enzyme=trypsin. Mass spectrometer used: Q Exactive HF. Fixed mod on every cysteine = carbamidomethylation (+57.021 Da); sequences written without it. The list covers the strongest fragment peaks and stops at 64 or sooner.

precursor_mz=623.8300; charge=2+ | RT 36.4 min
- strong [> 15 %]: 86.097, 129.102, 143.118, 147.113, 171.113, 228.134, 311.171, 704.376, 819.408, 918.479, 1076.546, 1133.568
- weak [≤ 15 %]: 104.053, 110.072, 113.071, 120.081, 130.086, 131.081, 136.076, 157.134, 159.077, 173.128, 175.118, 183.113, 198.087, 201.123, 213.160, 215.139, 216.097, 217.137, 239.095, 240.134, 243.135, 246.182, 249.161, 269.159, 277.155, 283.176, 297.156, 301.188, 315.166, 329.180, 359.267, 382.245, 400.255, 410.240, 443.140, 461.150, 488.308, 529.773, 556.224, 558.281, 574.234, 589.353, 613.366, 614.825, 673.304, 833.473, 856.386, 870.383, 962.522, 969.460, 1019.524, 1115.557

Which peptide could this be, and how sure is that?
LGGTVDDTELVK
Match probability: 0.99

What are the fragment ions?
86.097 imm L/I
819.408 y7
171.113 b2
1133.568 y11
918.479 y8
147.113 y1
129.102 y1-18
143.118 a2
1076.546 y10
228.134 b3
311.171 b4-18
704.376 y6
246.182 y2
589.353 y5
558.281 y11-18^2
131.081 internal GT-28
329.180 b4
529.773 y10-18^2
130.086 y1-17
173.128 internal TV-28
216.097 internal GGT
1019.524 y9
359.267 y3
159.077 internal GT
201.123 internal TV
215.139 internal EL-28
243.135 internal EL
614.825 p-18^2
1115.557 y11-18
410.240 b5-18
870.383 b9-18
198.087 internal GGT-18
461.150 internal DDTE
301.188 a4
183.113 internal TV-18
488.308 y4
315.166 internal GGTV
213.160 internal LV

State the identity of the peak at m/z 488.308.
That's y4 at m/z 488.308, in other words the last 4 residues (ELVK), charge 1+.